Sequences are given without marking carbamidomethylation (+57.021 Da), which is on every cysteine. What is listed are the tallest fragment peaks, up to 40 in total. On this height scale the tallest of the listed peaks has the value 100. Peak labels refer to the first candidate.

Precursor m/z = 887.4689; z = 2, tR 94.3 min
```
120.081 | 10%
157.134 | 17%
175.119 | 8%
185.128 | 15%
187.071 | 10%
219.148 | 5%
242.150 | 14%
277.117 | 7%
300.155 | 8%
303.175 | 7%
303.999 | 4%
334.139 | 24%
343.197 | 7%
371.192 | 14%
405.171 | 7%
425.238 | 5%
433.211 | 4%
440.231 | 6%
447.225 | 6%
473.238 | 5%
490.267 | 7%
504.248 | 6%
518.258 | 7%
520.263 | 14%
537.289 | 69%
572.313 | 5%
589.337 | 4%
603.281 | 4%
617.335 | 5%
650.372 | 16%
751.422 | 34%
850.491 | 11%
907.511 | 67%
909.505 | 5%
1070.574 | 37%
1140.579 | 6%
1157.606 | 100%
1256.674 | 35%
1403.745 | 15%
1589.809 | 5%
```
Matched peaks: 175.12 (y1+ +R), 303.18 (y2+ +Q), 537.29 (y4+ +PH), 650.37 (y5+ +L), 751.42 (y6+ +T), 850.49 (y7+ +V), 907.51 (y8+ +G), 1070.57 (y9+ +Y), 1157.61 (y10+ +S), 1256.67 (y11+ +V), 1403.75 (y12+ +F), 1589.81 (y14+ +GE), 185.13 (b2+ +AL), 242.15 (b3+ +G), 371.19 (b4+ +E), 518.26 (b5+ +F), 617.34 (b6+ +V), 520.26 (y4-NH3+), 1140.58 (y10-NH3+), 157.13 (a2+), 343.20 (a4+), 490.27 (a5+), 589.34 (a6+), 187.07 (int(GE)), 277.12 (int(EF)), 300.16 (int(LGE)), 334.14 (int(GEF)), 433.21 (int(GEFV)), 447.23 (int(LGEF)), 120.08 (imm F)
Matches: {"ALGEFVSYGVTLPHQR": "very high"}
Modified residues: none
Calculated monoisotopic mass: 1772.9210 Da
Backbone bonds with an ion: 13 of 15
Measured neutral mass: 1772.923 Da

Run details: Sample species: Helicobacter cinaedi CCUG 18818 = ATCC BAA-847. Protease: trypsin. Spectrometer: Q Exactive HF.